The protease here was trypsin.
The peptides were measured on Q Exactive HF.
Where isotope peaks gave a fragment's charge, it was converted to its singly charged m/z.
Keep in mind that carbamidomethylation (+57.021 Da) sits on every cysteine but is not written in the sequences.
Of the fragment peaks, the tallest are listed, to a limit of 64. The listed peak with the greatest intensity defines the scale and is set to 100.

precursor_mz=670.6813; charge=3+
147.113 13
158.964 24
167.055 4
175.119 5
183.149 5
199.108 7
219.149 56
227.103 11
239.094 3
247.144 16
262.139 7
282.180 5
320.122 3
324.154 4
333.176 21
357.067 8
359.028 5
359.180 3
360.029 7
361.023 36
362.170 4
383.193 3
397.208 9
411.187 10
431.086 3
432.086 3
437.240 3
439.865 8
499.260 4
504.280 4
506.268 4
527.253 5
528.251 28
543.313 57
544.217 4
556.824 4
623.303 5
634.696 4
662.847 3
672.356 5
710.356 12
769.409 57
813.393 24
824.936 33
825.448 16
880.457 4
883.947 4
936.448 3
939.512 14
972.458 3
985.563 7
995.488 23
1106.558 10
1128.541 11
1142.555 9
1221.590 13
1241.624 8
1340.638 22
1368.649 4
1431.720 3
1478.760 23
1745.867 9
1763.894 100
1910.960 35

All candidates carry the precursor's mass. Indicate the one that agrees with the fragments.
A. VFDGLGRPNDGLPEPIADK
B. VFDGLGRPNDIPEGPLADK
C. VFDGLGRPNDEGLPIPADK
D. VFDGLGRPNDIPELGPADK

A, peptide VFDGLGRPNDGLPEPIADK.

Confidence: 99%
Peak assignments:
147.11  y1
199.11  int(PE-CO)
219.15  a2
227.10  int(PE)
247.14  b2
262.14  y2
282.18  int(PIA)
320.12  int(FDG)
324.15  int(PEP)
333.18  y3
362.17  b3
383.19  int(DGLP)
397.21  int(GLPE)
437.24  int(LPEP)
527.25  b10-H2O++
543.31  y5
623.30  int(PEPIAD)
672.36  y6
769.41  y7
824.94  y16++
939.51  y9
1128.54  b11
1241.62  b12
1478.76  y14
1745.87  y17-H2O
1763.89  y17
1910.96  y18